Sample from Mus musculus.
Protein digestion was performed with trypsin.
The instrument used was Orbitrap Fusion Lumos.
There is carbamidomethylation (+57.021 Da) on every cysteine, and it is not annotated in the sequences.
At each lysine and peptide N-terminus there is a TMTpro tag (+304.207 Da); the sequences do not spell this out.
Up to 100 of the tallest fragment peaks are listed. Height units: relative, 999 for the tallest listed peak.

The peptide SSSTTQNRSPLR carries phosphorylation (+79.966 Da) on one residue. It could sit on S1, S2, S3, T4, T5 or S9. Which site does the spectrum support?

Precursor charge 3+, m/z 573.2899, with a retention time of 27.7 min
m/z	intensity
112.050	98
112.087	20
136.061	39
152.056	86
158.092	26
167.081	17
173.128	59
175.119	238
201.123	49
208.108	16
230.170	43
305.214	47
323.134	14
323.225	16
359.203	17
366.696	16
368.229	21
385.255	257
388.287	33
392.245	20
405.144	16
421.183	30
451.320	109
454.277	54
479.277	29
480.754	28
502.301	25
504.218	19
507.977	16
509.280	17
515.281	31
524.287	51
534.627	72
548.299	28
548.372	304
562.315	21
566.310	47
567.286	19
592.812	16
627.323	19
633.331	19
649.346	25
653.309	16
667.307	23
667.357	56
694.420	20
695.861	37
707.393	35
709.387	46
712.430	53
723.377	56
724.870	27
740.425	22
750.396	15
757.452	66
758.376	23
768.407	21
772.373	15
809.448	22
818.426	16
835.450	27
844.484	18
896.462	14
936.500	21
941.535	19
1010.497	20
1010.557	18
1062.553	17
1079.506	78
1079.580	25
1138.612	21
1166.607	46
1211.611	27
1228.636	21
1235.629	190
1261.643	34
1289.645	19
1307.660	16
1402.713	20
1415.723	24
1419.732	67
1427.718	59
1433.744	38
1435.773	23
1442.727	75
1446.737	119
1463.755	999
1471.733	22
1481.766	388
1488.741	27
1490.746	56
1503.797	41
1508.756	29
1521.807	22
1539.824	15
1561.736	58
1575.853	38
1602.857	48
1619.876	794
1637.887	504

b5 at 768.407, b7 at 1010.497 and b8 at 1166.607: consistent with S9, not with T5. b4 at 667.357, b5 at 768.407 and b8 at 1166.607 will fit S9 but will not fit T4. Judged by b3 at 566.310, b4 at 667.357 and b8 at 1166.607, the fit is to S9 and not to S3. It sits on S9: SSSTTQNRS(ph)PLR.

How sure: 99%
Interpreted peaks: 112.09 immonium R-NH3; 158.09 y1-NH3; 175.12 y1; 305.21 whole tag; 368.23 y3-NH3; 385.26 y3; 392.25 b1; 454.28 y4-H3PO4; 479.28 b2; 548.30 b3-H2O; 566.31 b3; 567.29 precursor-H2O 3+; 649.35 b4-H2O; 667.31 b9 2+; 667.36 b4; 750.40 b5-H2O; 768.41 b5; 772.37 b11 2+; 896.46 b6; 1010.50 b7; 1138.61 a8; 1166.61 b8; 1228.64 y11-H3PO4; 1235.63 b9-H3PO4